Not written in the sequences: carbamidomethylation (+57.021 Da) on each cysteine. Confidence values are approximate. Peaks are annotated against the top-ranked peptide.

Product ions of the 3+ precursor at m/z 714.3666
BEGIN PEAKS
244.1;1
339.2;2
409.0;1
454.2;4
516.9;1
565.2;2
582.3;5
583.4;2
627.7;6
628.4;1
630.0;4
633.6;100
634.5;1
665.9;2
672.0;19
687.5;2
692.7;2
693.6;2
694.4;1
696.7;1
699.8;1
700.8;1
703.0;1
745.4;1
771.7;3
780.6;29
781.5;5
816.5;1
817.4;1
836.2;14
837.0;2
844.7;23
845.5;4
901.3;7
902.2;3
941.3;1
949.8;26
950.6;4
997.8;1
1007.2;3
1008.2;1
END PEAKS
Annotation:
630.0: y11(2+)
780.6: y14(2+) +EGD
844.7: y15(2+) +Q
901.3: y16(2+) +L
949.8: y17(2+) +P
633.6: y17(3+)
1007.2: y18(2+) +D
672.0: y18(3+)
454.2: b5
582.3: b6 +Q
565.2: b6-17
583.4: b6 iso1
Best match: AGDPLQEGDIITDAIRSNQK (confident, 99%)
Elemental formula: C89H149N27O34 | Calculated monoisotopic mass: 2140.0760 Da | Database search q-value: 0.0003 | Source protein: Putative sensory transducer protein YfmS (yfmS, O06477) | Location: 58-77 | Species: Bacillus subtilis | Order taken from the database: A1-G2, E7-D9, I10-K20

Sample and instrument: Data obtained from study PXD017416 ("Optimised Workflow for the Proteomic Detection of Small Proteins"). Sample species: Bacillus subtilis subsp. subtilis str. 168. Sample conditions: strain: 168 trp+; material: cells; extract: Lys-C digest; method: LTQ Orbitrap Elite, CID. Precursors were fragmented using CID. Fragment masses are of low resolution, good to about 0.5 m/z.